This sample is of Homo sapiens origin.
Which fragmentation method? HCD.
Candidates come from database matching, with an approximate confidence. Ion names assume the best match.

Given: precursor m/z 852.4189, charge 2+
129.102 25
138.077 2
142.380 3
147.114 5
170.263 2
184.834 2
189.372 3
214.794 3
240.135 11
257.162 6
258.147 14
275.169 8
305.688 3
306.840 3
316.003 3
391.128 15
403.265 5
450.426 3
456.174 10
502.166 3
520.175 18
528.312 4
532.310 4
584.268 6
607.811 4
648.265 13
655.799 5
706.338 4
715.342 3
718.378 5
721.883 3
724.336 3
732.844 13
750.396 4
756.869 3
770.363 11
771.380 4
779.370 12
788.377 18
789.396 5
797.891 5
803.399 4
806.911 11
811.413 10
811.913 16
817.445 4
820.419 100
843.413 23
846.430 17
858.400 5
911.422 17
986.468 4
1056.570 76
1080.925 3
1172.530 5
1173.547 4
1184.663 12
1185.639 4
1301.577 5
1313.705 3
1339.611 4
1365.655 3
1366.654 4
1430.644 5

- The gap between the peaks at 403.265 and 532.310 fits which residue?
  Here the gap is 129.045, a match for glutamate (E) with its residue mass of 129.043.

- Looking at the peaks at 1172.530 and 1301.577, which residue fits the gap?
  Between the peaks lies a gap of 129.047, matching glutamate (E), for which the residue mass is 129.043.

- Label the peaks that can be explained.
  820.419 p-CH4SO 2+
1056.570 y10
129.102 y1-H2O
843.413 p-H2O 2+
520.175 b5
846.430 y8
391.128 b4
258.147 y2-NH3
648.265 b6
779.370 b15 2+
1184.663 y11
770.363 b15-H2O 2+
456.174 b5-CH4SO
275.169 y2
257.162 y2-H2O
584.268 b6-CH4SO
403.265 y3
1172.530 b12
1301.577 b13
718.378 y6
858.400 b8
789.396 y7
147.114 y1
706.338 b14-H2O 2+
532.310 y4
750.396 y14 2+
986.468 b10
502.166 b5-H2O
1313.705 y12
721.883 y13 2+
715.342 b14 2+

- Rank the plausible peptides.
  M[Oxidation]GGEEKPIGAGEEKQK
Match probability: 99%
Other candidates: none

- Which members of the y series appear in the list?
  y1, y2, y3, y4, y6, y7, y8, y10, y11, y12, y13 and y14.